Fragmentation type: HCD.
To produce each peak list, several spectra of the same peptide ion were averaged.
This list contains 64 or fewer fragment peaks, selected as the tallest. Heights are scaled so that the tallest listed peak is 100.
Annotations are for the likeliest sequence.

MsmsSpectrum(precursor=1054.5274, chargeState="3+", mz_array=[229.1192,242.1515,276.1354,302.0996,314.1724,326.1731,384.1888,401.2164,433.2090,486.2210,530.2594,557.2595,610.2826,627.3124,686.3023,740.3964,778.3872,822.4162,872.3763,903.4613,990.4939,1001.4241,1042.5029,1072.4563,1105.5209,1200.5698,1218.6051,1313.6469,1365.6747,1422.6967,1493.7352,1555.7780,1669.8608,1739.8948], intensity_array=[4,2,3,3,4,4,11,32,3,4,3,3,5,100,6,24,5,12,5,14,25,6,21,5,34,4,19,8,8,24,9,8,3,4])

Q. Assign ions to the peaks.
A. 229.12 [internal LD], 242.15 [internal LAG], 276.14 [internal AGF], 302.10 [internal EGD], 314.17 [b(3)], 384.19 [y(3)-NH3], 401.22 [y(3)], 433.21 [internal GFLD], 486.22 [b(5)], 530.26 [y(4)], 557.26 [b(6)], 610.28 [y(5)-NH3], 627.31 [y(5)], 686.30 [b(7)], 740.40 [y(6)], 778.39 [b(14)++], 872.38 [b(8)], 903.46 [y(7)], 990.49 [y(8)], 1001.42 [b(9)], 1072.46 [b(10)], 1105.52 [y(9)], 1218.61 [y(10)], 1313.65 [b(12)], 1365.67 [y(11)], 1422.70 [y(12)], 1493.74 [y(13)], 1555.78 [b(14)], 1739.89 [b(16)]

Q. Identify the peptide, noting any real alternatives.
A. ALEGDAEWEAKILELAGFLDSYIPEPER (prob. 99%)

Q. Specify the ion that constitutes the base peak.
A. It is y(5) at m/z 627.3124: the last 5 residues (PEPER), charge 1+.

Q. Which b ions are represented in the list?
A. b3, b5, b6, b7, b8, b9, b10, b12, b14 and b16.